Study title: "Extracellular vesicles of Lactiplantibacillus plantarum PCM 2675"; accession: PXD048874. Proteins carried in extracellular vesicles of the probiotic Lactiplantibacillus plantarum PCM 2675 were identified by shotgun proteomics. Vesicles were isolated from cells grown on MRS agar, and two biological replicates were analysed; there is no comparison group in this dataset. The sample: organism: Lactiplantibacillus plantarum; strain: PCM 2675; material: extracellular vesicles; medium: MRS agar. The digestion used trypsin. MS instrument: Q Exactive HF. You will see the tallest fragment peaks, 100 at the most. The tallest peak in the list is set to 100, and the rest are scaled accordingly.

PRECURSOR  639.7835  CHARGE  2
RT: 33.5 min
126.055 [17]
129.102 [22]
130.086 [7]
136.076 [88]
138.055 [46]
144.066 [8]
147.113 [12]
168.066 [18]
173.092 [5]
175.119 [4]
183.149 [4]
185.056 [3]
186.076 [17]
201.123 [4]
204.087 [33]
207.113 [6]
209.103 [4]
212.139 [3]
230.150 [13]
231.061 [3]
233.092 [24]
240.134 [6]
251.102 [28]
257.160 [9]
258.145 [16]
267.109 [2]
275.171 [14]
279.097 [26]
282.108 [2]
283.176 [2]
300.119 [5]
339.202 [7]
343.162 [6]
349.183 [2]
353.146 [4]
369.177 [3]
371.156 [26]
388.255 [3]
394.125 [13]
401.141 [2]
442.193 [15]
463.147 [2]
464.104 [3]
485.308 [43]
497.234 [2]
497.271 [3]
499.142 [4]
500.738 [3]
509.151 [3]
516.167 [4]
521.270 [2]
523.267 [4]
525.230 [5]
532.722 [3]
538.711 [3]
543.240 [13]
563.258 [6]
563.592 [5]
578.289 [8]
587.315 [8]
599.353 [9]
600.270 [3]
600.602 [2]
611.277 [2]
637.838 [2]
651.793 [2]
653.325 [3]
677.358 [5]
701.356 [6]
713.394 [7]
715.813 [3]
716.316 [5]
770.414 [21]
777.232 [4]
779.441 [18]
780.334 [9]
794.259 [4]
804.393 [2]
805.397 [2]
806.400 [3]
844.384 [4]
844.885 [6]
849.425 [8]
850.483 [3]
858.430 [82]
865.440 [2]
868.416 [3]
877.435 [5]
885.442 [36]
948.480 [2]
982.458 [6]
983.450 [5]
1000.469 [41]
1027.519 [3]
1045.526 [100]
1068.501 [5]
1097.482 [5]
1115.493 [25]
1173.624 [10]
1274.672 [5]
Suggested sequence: YDDN[Deamidated]GNNPIQK
Conf.: 0.99
PTMs: deamidation on N4
Calculated monoisotopic mass: 1277.5524 Da
Error: +0.0 ppm
Matched intensity: 41%
Backbone bonds with an ion: 10 of 10
Stretches of unproven order: none
Annotation: 129.102 (y1-H2O), 130.086 (y1-NH3), 136.076 (immonium Y), 147.113 (y1), 251.102 (a2), 257.160 (y2-H2O), 258.145 (y2-NH3), 275.171 (y2), 279.097 (b2), 339.202 (internal PIQ), 388.255 (y3), 394.125 (b3), 401.141 (internal N[Deamidated]GNN), 485.308 (y4), 500.738 (y9(2+)), 509.151 (b4), 599.353 (y5), 713.394 (y6), 770.414 (y7), 777.232 (b7-NH3), 794.259 (b7), 868.416 (y8-NH3), 885.442 (y8), 982.458 (y9-H2O), 983.450 (y9-NH3), 1000.469 (y9), 1097.482 (y10-H2O), 1115.493 (y10)